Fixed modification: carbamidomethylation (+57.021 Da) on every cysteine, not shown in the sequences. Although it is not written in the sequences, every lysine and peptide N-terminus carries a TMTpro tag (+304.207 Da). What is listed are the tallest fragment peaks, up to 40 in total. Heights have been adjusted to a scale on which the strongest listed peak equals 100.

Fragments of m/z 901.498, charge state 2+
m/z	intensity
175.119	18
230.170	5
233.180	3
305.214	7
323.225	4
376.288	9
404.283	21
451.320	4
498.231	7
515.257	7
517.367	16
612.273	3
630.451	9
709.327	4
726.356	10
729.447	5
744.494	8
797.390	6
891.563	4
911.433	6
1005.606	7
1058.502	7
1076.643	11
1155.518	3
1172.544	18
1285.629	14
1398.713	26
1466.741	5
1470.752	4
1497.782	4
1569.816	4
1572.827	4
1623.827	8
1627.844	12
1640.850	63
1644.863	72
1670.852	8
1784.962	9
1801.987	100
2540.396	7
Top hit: VLINFNAPNPQDR
Confidence: 99%
Alternatives: n/a
Modified residues: only the fixed ones; Bond coverage: 9 of 12; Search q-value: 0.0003; Protein's organism: Rattus norvegicus; Order not shown by the fragments: P8-N9, P10-D12
Fragment ions: y1 175.119 | tag ion 305.214 | a1 376.288 | b1 404.283 | y4-NH3 498.231 | y4 515.257 | b2 517.367 | y5-NH3 612.273 | b3 630.451 | y6-NH3 709.327 | y6 726.356 | b4 744.494 | y7 797.390 | b5 891.563 | y8 911.433 | b6 1005.606 | y9 1058.502 | b7 1076.643 | y10-NH3 1155.518 | y10 1172.544 | y11 1285.629 | y12 1398.713 | prec 1801.987

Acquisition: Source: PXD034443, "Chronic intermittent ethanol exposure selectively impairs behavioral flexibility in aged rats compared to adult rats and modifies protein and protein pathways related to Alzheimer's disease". Taxon: Rattus norvegicus. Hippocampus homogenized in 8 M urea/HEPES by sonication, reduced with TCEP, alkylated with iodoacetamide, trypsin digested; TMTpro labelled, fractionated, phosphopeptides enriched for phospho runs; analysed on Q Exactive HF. Conditions of this sample: material: hippocampus; time: aged (70 weeks old at start); tmt mix: ethanol gavage and water gavage rats; fraction: 13. The proteins were cleaved with trypsin. MS/MS acquired on Q Exactive HF.